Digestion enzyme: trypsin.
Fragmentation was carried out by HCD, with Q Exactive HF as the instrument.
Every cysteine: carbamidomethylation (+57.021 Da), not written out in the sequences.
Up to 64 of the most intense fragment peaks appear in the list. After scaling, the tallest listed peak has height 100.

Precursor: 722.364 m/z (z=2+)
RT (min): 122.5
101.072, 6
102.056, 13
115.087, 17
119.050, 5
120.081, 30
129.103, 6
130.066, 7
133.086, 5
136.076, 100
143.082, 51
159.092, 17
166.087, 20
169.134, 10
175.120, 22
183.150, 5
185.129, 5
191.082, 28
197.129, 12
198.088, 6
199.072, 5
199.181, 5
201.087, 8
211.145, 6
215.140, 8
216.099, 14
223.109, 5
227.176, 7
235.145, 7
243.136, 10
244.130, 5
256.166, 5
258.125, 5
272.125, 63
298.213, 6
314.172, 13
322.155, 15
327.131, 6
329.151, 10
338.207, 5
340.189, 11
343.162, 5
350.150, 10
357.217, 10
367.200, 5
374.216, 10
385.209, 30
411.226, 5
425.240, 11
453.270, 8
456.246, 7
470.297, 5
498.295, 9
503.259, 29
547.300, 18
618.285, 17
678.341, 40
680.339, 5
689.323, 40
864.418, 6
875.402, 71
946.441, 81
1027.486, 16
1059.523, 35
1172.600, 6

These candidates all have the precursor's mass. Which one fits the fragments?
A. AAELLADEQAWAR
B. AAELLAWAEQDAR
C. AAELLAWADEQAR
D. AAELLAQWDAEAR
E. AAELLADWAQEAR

AAELLAWADEQAR, candidate C. Matched fragment ions of the b and y series: 9 for A, 11 for B, 13 for C, 9 for D and 10 for E.

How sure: 99%
Fragment ions: 101.072 is imm. Q; 102.056 is imm. E; 115.087 is a2; 143.082 is b2; 159.092 is imm. W; 175.120 is y1; 185.129 is internal LA; 199.181 is internal LL-CO; 201.087 is internal AE; 215.140 is internal EL-CO; 227.176 is internal LL; 243.136 is internal EL; 244.130 is a3; 258.125 is internal AW; 272.125 is b3; 298.213 is internal LLA; 314.172 is internal AEL; 357.217 is a4; 367.200 is b4-H2O; 374.216 is y3; 385.209 is b4; 470.297 is a5; 498.295 is b5; 503.259 is y4; 618.285 is y5; 678.341 is y12-NH3^2; 689.323 is y6; 875.402 is y7; 946.441 is y8; 1059.523 is y9; 1172.600 is y10